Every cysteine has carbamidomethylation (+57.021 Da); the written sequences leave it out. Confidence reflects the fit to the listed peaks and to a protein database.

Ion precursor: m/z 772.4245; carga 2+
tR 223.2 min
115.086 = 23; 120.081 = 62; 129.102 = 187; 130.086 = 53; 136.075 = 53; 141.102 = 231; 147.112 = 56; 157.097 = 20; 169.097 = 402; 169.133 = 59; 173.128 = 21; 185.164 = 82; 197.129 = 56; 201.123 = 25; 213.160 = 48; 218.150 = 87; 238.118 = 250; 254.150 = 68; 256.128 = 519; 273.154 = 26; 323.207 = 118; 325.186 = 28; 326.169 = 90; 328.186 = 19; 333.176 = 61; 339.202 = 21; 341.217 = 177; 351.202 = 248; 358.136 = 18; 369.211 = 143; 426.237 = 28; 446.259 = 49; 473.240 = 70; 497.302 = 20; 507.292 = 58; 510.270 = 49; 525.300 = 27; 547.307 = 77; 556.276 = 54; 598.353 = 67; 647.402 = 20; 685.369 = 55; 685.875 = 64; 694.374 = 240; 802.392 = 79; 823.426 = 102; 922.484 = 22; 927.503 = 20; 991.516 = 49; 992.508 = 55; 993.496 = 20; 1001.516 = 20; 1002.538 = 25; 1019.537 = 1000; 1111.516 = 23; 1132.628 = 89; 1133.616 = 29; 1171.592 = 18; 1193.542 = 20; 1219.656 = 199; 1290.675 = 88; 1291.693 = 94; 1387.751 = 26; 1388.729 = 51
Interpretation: GVPASLPVEFTIDAK (prob. 99%)
PTMs: none; Chemical formula: C71H114N16O22; Calculated monoisotopic mass: 1542.8294 Da; Precursor error: +3.3 ppm; Intensity explained: 75%; Backbone bonds with an ion: 13 of 14; Protein: Filamin-A (FLNA, P21333); Measured neutral mass: 1542.834 Da
Marked peaks: 1019.537 (y9+); 256.128 (int(PAS)); 169.097 (int(PA)); 238.118 (int(PAS-H2O)); 694.374 (y6+); 141.102 (int(PA-CO)); 1219.656 (y11+); 129.102 (a2+); 369.211 (int(PASL)); 823.426 (y7+); 326.169 (int(PVE)); 1132.628 (y10+); 1290.675 (y12+); 218.150 (y2+); 547.307 (y5+); 473.240 (int(PVEF)); 254.150 (b3+); 685.875 (y13-H2O++ isotope); 120.081 (Imm-F); 333.176 (y3+); 169.133 (int(VP-CO)); 507.292 (b6-H2O+); 147.112 (y1+); 197.129 (int(VP)); 685.369 (y13-H2O++); 130.086 (y1-NH3+); 510.270 (y9++); 446.259 (y4+); 325.186 (b4+); 525.300 (b6+); 1387.751 (y13+); 201.123 (y2-NH3+); 922.484 (y8+); 1001.516 (y9-H2O+); 157.097 (b2+)

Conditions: Organism: Homo sapiens. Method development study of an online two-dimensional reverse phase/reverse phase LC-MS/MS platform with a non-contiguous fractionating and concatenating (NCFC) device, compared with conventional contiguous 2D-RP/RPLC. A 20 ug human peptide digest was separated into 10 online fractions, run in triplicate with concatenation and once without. Recorded for this sample: fraction: 10. Ion dissociation was performed by HCD.